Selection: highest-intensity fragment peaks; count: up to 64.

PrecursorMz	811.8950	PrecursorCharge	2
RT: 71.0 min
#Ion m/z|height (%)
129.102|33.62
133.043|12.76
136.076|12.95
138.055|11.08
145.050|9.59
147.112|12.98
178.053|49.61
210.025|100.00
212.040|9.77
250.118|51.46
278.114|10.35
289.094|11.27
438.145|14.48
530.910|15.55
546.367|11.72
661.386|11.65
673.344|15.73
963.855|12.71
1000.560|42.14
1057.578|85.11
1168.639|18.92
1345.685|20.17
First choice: NYC[Carbamidomethyl]QGPEIDAISKK
Assignment confidence: 99%
PTMs: carbamidomethylation on C3
Chemical formula: C69H111N19O24S
Theoretical neutral mass: 1621.7770 Da
Precursor mass error: -1.0 ppm
Share of listed intensity explained: 64%
Bond coverage: 7 of 13
Observed mass: 1621.775 Da
Order not fixed by the main ion series: N1-Y2, P6-I8, A10-K13
Peak annotations: 147.112 is y1, 546.367 is y5, 661.386 is y6, 1000.560 is y9, 1057.578 is y10, 1345.685 is y12, 673.344 is y12²⁺, 278.114 is b2, 438.145 is b3, 129.102 is y1-H2O, 1168.639 is y11-NH3, 250.118 is a2, 289.094 is int. C[Carbamidomethyl]Q, 133.043 is imm. C(cam), 136.076 is imm. Y

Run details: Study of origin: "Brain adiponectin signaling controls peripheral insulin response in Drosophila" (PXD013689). Taxonomy: Drosophila melanogaster. Recorded for this sample: material: whole larvae lysate; extract: anti-Myc immunoprecipitation. The digesting enzyme was trypsin. Instrument of acquisition: Q Exactive.